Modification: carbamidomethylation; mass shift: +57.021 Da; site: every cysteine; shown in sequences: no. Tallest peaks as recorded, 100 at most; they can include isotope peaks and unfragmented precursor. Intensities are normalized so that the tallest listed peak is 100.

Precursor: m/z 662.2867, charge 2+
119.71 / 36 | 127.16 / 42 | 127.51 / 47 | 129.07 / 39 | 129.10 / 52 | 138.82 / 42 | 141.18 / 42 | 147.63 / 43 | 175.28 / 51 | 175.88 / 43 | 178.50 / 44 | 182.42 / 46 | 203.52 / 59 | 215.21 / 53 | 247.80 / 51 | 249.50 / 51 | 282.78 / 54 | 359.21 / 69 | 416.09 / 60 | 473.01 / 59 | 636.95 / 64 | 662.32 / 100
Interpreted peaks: -
Shortlist: unassigned

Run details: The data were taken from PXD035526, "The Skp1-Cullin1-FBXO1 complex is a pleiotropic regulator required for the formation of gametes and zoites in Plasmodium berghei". The origin of the sample is Plasmodium berghei anka. The sample: strain: ANKA; extract: anti-HA co-immunoprecipitation. Fragment masses are of low resolution, good to about 0.5 m/z.